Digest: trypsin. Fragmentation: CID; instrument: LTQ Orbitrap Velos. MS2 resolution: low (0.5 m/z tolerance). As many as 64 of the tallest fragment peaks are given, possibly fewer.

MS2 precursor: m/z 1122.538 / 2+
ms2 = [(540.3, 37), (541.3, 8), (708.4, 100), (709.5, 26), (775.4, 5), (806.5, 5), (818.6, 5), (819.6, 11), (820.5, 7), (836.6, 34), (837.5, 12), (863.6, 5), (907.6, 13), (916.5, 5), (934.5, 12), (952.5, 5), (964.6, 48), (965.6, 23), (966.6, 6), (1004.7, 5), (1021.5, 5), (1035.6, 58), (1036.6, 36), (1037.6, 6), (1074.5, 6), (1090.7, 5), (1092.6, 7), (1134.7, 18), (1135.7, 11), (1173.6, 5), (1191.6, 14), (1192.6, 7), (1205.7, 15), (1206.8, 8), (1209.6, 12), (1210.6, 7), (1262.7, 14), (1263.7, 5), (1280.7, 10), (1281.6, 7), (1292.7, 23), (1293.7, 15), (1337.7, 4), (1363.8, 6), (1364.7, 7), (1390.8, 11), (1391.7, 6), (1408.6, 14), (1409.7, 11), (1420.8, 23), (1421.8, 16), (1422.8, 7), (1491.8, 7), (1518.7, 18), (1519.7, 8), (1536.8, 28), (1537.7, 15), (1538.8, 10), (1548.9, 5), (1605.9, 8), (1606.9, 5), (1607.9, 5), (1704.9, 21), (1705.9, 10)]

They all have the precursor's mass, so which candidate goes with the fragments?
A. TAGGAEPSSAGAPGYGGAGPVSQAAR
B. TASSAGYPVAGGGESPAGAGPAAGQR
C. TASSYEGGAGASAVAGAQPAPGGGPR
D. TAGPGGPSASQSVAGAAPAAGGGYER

The answer is C.

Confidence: 99%
Annotated peaks:
mz,ion
708.4,y8
1035.6,y12
964.6,y11
540.3,y6
1036.6,y12 M+1
836.6,y9
1536.8,b18
709.5,y8 M+1
1292.7,y15
965.6,y11 M+1
1420.8,y17
1704.9,b20
1518.7,b18-18
1134.7,y13
1421.8,y17 M+1
1537.7,b18 M+1
1205.7,y14
1293.7,y15 M+1
1408.6,b17
1262.7,b15-18
1191.6,b14-18
907.6,y10
837.5,y9 M+1
1209.6,b14
934.5,b11-18
1409.7,b17 M+1
1390.8,b17-18
1135.7,y13 M+1
1280.7,b15
1705.9,b20 M+1
1206.8,y14 M+1
1605.9,y20
541.3,y6 M+1
1210.6,b14 M+1
1491.8,y18
1281.6,b15 M+1
1092.6,b13-18
1391.7,b17-18 M+1
1363.8,y16
863.6,b10-18
1021.5,b12-18
952.5,b11
806.5,b9-18
1548.9,y19
818.6,y9-18
1606.9,y20 M+1
1337.7,b16